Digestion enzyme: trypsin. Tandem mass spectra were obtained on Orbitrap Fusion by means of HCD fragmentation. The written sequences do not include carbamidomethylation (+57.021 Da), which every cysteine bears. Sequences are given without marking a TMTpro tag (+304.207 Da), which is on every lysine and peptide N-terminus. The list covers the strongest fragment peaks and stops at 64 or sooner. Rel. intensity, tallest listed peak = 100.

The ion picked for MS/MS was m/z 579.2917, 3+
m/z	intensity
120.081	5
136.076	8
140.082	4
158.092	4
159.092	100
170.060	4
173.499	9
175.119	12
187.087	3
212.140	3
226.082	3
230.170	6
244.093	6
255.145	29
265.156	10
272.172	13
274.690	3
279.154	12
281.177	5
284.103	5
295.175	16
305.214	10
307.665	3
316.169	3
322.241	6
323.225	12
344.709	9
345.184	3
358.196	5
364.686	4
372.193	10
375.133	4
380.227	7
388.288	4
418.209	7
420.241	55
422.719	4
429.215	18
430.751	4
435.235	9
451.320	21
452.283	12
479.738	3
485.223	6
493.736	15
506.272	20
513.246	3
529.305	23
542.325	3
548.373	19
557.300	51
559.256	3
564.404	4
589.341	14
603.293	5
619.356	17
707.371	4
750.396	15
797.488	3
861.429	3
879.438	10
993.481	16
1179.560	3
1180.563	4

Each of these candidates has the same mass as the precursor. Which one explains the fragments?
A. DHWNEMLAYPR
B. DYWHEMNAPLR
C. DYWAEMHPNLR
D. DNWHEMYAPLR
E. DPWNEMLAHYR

Answer A: DHWNEMLAYPR.

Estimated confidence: high
Fragment annotation: 136.076: imm. Y; 158.092: y1-NH3; 159.092: imm. W; 175.119: y1; 226.082: NE-H2O internal; 244.093: NE internal; 255.145: y2-NH3; 272.172: y2; 279.154: b2++; 305.214: intact tag; 316.169: MLA internal; 372.193: b3++; 375.133: NEM internal; 418.209: y3-NH3; 420.241: b1; 429.215: b4++; 435.235: y3; 485.223: b5-NH3++; 493.736: b5++; 506.272: y4; 529.305: a2; 557.300: b2; 559.256: b6++; 619.356: y5; 750.396: y6; 861.429: y7-H2O; 879.438: y7; 993.481: y8; 1179.560: y9; 1180.563: y9 isotope